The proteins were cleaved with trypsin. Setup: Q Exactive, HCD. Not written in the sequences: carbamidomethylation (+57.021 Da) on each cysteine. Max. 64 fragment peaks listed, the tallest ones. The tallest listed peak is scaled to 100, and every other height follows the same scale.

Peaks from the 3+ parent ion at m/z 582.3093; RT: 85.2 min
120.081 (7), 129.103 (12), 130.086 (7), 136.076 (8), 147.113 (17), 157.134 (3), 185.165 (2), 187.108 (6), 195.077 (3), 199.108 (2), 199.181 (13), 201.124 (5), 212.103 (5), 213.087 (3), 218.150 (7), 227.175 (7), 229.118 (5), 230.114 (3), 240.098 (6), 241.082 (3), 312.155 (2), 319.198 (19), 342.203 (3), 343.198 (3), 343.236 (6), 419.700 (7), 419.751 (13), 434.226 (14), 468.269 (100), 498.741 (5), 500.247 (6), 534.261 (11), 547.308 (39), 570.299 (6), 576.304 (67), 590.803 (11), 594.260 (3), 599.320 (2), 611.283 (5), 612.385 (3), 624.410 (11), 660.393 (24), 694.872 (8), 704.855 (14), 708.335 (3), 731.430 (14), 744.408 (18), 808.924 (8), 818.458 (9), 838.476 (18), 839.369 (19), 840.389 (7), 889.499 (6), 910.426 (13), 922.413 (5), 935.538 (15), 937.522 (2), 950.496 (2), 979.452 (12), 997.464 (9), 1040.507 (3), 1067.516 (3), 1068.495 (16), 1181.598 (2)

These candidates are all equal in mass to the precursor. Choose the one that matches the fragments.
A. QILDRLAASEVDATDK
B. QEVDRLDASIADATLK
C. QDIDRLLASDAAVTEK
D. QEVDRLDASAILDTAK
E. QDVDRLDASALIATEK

Option: D; peptide: QEVDRLDASAILDTAK.

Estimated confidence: high
Ion assignments: [(147.113, "y1"), (218.150, "y2"), (319.198, "y3"), (434.226, "y4"), (547.308, "y5"), (660.393, "y6"), (731.430, "y7"), (818.458, "y8"), (889.499, "y9"), (694.872, "y13^2+"), (744.408, "y14^2+"), (808.924, "y15^2+"), (129.103, "y1-18"), (130.086, "y1-17"), (201.124, "y2-17"), (240.098, "b2-18"), (241.082, "b2-17"), (611.283, "b5-17"), (910.426, "b8-17"), (997.464, "b9-17"), (498.741, "b9-18^2+"), (1067.516, "b10-18"), (1068.495, "b10-17"), (534.261, "b10-18^2+"), (590.803, "b11-18^2+"), (704.855, "b13-18^2+"), (230.114, "a2"), (576.304, "p-18^3+"), (199.181, "int IL-28"), (227.175, "int IL"), (229.118, "int EV"), (342.203, "int ILD"), (343.198, "int ASAI"), (500.247, "int EVDR")]